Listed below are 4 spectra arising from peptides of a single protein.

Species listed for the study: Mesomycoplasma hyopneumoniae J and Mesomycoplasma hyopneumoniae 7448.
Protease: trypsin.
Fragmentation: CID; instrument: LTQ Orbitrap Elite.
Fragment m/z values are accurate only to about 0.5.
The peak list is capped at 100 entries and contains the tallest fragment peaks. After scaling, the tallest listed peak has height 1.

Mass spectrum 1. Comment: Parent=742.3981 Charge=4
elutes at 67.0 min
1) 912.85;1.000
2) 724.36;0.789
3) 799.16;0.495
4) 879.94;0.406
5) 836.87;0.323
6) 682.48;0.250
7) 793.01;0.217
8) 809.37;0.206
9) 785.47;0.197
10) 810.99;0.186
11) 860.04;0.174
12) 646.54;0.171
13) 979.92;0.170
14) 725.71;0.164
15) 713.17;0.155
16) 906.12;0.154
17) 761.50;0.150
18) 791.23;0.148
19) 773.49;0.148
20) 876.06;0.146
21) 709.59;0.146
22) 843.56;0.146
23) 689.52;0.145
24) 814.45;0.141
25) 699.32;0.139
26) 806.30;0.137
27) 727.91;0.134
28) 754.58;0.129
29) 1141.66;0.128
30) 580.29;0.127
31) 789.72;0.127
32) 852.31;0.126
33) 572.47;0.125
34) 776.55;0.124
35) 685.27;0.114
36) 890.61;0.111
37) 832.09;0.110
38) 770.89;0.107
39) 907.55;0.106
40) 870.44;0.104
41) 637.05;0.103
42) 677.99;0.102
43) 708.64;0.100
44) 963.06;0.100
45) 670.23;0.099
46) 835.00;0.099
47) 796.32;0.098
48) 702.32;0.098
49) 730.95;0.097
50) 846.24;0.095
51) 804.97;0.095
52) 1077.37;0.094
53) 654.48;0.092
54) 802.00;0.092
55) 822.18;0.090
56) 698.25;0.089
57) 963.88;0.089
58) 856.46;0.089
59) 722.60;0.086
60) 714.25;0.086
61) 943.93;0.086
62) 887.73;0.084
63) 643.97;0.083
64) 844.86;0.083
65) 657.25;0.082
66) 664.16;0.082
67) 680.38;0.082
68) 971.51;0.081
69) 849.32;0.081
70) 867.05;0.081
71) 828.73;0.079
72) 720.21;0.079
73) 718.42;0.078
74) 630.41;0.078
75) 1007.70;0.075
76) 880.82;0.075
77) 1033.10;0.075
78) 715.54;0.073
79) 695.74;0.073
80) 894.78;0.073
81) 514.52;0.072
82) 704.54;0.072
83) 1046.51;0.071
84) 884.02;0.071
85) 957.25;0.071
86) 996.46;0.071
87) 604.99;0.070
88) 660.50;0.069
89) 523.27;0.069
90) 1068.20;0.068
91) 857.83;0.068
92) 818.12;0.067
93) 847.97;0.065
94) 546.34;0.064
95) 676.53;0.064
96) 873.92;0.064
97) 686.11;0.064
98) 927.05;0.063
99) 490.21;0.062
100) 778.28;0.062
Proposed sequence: TEVELIEDNIAGDAKLLYFVLRDDSK
ID confidence: confident
Interpreted peaks:
912.85 b17(2+) or y24(3+)
799.16 y21(3+)
879.94 y23(3+)
836.87 y22(3+)
906.12 y16(2+)
814.45 b7 or y7-18
1141.66 y20(2+)
870.44 y15(2+)
1077.37 y19(2+)
856.46 b16(2+)

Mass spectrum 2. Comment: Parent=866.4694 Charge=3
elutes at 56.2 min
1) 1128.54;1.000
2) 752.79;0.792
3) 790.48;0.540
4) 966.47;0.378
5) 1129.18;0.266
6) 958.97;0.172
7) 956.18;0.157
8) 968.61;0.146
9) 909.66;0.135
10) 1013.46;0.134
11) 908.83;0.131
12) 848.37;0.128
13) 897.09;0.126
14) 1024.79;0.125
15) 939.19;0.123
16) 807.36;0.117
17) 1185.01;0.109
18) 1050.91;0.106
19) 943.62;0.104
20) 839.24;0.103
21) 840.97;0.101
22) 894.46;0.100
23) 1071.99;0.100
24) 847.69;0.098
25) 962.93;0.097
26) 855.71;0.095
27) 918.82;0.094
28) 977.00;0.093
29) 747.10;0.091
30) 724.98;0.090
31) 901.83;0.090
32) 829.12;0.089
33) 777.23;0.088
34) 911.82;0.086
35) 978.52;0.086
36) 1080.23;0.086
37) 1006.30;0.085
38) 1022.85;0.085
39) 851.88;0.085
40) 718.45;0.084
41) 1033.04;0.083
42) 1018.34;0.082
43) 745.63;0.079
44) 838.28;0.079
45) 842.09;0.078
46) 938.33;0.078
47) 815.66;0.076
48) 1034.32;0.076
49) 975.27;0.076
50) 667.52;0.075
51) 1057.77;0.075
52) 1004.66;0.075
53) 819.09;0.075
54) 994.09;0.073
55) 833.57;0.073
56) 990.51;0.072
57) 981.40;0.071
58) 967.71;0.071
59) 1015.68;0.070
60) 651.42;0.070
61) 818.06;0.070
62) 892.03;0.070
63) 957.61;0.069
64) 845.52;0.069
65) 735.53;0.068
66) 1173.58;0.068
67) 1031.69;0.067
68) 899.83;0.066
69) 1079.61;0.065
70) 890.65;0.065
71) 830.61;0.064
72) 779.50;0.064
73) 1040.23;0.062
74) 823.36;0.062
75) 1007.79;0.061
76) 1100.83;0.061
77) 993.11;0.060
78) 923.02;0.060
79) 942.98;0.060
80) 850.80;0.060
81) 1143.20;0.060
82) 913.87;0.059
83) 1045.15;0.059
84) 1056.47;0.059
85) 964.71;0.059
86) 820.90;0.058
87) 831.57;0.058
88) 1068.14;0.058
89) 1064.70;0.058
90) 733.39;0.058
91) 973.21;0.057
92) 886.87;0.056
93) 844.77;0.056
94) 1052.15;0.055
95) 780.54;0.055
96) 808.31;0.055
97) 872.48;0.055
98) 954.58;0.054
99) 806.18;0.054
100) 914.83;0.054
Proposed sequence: IDLPNINQQIFKTEYLPFFEK
ID confidence: confident
Interpreted peaks:
1128.54 y18(2+)
752.79 y18(3+)
790.48 y19(3+)
966.47 y15(2+) or b16(2+)
909.66 y14(2+) or b15(2+)
943.62 y7
724.98 y11(2+)
1080.23 y17(2+)
1173.58 y9

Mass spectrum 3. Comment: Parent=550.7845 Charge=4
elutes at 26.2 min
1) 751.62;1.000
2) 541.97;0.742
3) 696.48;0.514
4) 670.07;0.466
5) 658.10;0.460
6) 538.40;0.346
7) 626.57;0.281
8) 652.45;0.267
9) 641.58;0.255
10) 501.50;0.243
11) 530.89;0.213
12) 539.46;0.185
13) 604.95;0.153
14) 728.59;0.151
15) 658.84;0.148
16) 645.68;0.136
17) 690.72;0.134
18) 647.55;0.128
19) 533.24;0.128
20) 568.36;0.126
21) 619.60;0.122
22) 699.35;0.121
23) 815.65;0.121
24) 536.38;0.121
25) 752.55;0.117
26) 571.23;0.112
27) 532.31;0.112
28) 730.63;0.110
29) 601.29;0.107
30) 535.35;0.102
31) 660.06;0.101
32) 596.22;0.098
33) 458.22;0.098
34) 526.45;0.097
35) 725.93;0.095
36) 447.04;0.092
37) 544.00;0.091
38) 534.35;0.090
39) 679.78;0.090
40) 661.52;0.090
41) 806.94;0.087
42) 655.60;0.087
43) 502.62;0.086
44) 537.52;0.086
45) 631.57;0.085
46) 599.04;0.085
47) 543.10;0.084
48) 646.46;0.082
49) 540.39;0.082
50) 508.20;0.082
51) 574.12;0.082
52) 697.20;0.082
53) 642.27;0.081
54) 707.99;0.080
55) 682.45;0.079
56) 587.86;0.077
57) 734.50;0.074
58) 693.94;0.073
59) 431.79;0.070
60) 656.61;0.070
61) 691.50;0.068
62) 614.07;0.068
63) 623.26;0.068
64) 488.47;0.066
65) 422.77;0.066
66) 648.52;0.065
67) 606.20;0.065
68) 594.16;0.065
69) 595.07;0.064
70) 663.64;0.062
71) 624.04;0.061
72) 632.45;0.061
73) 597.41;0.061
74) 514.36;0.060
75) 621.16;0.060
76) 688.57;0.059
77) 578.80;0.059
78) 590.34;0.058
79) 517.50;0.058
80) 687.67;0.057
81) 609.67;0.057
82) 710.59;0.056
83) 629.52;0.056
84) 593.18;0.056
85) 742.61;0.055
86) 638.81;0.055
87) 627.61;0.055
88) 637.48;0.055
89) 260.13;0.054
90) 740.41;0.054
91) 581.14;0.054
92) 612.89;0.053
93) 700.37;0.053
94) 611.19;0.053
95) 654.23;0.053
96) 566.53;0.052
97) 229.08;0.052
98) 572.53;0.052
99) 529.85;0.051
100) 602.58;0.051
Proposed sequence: LDDNLQYSFEAIKKGETTK
ID confidence: confident
Interpreted peaks:
751.62 y13(2+)
696.48 y18(3+) or b12-18(2+)
670.07 y12(2+)
658.10 y17(3+)
626.57 y11(2+)
699.35 b6
815.65 y14(2+)
571.23 b5
535.35 y5
458.22 b4
700.37 b6 isotope
229.08 b2

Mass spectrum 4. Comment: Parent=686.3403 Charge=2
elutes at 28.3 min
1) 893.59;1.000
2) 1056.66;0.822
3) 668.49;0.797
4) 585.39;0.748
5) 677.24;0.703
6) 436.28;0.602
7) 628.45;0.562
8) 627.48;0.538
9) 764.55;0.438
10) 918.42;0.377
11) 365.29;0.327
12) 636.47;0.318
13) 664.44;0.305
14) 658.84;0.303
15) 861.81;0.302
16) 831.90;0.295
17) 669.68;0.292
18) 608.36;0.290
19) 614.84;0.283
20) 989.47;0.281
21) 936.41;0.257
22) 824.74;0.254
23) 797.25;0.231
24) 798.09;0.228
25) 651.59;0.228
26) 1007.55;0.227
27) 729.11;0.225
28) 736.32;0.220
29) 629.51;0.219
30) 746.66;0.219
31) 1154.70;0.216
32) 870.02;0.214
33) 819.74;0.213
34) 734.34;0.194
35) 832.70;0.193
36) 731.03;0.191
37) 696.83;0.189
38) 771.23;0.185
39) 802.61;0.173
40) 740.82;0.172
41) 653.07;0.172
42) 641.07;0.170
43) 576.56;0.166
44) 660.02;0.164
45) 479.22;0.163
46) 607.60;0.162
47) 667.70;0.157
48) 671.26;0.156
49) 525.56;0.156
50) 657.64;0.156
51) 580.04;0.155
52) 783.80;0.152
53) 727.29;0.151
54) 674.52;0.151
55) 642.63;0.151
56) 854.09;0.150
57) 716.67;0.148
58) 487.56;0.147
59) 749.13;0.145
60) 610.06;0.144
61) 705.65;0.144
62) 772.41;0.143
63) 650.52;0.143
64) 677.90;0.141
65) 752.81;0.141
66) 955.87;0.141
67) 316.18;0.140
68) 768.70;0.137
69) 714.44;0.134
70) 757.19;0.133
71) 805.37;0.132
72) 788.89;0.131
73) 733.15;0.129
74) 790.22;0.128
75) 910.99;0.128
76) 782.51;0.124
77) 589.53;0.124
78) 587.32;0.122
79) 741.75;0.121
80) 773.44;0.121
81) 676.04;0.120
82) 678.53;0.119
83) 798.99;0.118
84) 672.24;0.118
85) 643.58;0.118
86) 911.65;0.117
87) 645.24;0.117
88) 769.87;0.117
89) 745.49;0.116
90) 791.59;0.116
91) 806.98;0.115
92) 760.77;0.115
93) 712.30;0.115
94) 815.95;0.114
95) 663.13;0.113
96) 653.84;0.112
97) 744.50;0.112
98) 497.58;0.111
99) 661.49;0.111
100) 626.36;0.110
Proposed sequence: SDIYEQTVAFAK
ID confidence: confident
Interpreted peaks:
893.59 y8
1056.66 y9
585.39 y10(2+)
677.24 precursor-18(2+)
436.28 y4
764.55 y7
365.29 y3
636.47 y6
608.36 b5
1007.55 b9
736.32 b6
1154.70 b10
479.22 b4
316.18 b3

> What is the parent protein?
Adhesin (MHJ_0194, Q4AAD6, Mesomycoplasma hyopneumoniae).

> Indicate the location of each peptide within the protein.
SDIYEQTVAFAK (149-160), IDLPNINQQIFKTEYLPFFEK (466-486), LDDNLQYSFEAIKKGETTK (769-787), TEVELIEDNIAGDAKLLYFVLRDDSK (1040-1065).

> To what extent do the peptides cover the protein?
78 of its 1092 residues (7%).